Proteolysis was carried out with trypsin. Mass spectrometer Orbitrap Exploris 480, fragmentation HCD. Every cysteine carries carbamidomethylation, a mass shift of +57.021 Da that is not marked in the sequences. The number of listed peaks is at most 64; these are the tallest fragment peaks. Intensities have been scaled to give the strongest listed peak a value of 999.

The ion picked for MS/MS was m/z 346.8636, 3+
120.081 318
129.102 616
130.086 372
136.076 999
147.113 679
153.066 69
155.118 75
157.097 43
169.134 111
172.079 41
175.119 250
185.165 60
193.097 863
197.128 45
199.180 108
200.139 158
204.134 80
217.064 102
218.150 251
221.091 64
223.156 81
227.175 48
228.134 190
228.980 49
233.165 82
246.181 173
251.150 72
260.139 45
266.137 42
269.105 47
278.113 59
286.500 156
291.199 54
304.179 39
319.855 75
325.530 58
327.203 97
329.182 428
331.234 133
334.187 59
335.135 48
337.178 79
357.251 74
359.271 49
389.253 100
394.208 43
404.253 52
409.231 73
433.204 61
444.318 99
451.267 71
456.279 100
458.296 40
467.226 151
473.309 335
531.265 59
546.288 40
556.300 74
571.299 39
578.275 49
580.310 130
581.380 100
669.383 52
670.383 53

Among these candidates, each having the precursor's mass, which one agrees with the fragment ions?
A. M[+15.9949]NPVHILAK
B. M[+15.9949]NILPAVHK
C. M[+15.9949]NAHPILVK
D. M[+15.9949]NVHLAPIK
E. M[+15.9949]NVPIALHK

A fits best.

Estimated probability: 0.99
Assignments: y1-H2O at 129.10 | y1-NH3 at 130.09 | y1 at 147.11 | y2-H2O at 200.14 | y2 at 218.15 | prec-CH4SO+++ at 325.53 | y3 at 331.23 | y7++ at 389.25 | b4-CH4SO at 394.21 | y4 at 444.32 | b5-CH4SO at 531.27 | y5 at 581.38